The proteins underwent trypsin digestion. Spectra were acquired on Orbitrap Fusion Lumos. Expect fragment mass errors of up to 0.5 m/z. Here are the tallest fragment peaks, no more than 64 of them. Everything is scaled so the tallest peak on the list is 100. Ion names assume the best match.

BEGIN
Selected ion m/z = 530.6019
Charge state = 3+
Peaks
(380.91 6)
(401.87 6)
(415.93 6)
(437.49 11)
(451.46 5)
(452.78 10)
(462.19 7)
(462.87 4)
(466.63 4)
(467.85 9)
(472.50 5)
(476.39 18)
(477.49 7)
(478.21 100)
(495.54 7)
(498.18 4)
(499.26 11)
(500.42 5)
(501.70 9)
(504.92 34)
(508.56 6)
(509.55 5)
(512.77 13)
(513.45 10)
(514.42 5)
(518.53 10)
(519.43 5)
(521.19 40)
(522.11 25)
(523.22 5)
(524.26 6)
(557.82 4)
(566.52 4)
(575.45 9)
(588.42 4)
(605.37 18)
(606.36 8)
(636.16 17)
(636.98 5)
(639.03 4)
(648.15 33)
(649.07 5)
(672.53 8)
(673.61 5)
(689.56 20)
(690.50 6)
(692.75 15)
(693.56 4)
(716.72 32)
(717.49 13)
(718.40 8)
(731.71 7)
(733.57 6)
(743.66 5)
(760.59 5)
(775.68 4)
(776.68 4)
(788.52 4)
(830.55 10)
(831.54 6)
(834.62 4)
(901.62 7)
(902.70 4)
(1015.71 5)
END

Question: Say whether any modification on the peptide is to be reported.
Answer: No, there is none to report.

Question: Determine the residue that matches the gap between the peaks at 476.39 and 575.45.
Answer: The match is valine (V): gap 99.06, residue mass 99.07.

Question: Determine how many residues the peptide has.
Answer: Its length is 14 residues.

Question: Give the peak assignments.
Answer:
380.91,y7 2+
415.93,b7 2+
437.49,y8 2+
451.46,b8 2+
476.39,y4
477.49,y4 iso1
478.21,y12 3+
501.70,y13 3+ or y9 2+
566.52,y10 2+
575.45,y5
588.42,b5
648.15,y11 2+
672.53,y6-NH3
689.56,y6
690.50,y6 iso1
716.72,y12 2+
760.59,y7
830.55,b7
831.54,b7 iso1
901.62,b8
902.70,b8 iso1
1015.71,b9

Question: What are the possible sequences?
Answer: SAHYEELANVSNKK 0.99

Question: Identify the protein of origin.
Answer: Uncharacterized protein (SELMODRAFT_425597, D8STM0), residues 682 to 695.

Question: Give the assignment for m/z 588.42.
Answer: What appears at m/z 588.42 is b5, namely the first 5 residues (SAHYE), charge 1+.

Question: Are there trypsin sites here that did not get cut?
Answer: Yes: after K13 (1 in all).